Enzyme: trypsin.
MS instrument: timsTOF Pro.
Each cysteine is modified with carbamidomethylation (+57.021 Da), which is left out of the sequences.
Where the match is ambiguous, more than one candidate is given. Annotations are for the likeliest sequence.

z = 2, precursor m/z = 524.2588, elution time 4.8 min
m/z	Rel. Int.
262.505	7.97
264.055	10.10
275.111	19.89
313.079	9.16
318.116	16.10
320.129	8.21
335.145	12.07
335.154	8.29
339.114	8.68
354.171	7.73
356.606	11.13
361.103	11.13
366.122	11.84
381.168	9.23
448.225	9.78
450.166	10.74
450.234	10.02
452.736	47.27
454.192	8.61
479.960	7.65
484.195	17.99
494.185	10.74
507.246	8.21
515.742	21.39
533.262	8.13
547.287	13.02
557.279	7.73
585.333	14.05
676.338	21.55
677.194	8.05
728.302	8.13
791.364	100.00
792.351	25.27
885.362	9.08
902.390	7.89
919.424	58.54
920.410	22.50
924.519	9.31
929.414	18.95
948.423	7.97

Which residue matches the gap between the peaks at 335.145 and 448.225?
The observed gap, 113.080, agrees with the residue mass of leucine or isoleucine (L/I), 113.084.

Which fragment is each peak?
ion	m/z
y2 +CR	335.145
y3 +I	448.225
y5 +EV	676.338
y6 +D	791.364
y7 +Q	919.424
y2-NH3	318.116
y7-NH3	902.390
b3-H2O	354.171
b4-NH3	484.195
p-NH3++	515.742

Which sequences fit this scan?
KQDEVICR
ID confidence: high